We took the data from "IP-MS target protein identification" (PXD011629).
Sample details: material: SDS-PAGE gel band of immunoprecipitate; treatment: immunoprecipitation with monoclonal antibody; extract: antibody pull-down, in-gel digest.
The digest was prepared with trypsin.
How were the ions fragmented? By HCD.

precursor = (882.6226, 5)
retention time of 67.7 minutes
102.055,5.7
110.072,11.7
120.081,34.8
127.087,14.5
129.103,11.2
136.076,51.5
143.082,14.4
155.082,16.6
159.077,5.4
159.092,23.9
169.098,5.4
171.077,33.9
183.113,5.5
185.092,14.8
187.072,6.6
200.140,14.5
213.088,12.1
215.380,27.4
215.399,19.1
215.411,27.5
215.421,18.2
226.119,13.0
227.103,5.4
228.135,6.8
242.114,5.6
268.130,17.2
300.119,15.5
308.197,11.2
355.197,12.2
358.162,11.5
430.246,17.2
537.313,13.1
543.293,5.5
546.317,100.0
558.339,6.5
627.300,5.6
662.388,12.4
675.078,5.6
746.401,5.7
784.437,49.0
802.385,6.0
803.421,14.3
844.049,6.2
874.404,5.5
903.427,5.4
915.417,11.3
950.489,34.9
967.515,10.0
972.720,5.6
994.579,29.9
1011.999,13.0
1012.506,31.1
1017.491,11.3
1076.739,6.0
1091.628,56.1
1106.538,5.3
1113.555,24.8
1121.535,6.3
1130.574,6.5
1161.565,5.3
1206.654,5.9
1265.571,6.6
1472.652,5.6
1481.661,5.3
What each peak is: 430.246 = y3, 558.339 = y4, 784.437 = y6, 994.579 = y8, 1091.628 = y9, 546.317 = y9^2+, 1206.654 = y10, 228.135 = b2, 967.515 = b8, 1130.574 = b9, 129.103 = y1-H2O, 537.313 = y9-H2O^2+, 746.401 = b6-NH3, 803.421 = b7-NH3, 950.489 = b8-NH3, 1113.555 = b9-NH3, 1265.571 = b21-NH3^2+, 1472.652 = b25-NH3^2+, 200.140 = a2, 159.077 = int(DA-CO), 185.092 = int(PD-CO), 187.072 = int(DA), 213.088 = int(PD), 227.103 = int(PE), 300.119 = int(PDS), 308.197 = int(PPI), 355.197 = int(PEK), 358.162 = int(IED), 662.388 = int(PPIPEK), 102.055 = imm. E, 110.072 = imm. H, 120.081 = imm. F, 136.076 = imm. Y, 159.092 = imm. W
Suggested sequence: QVLVHWGFYPDSYDTWVHSNDVDAEIEDPPIPEKPWK [0.90]
Formula: C206H286N48O61; Monoisotopic mass: 4408.0753 Da; Precursor mass error: +0.3 ppm; Share of listed intensity explained: 65%; Backbone bonds with an ion: 9 of 36; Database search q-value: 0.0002; Source protein: SWI/SNF complex subunit SMARCC1 (SMARCC1, Q92922); Position in protein: 228-264; Taxon: Homo sapiens; Precursor neutral mass: 4408.077 Da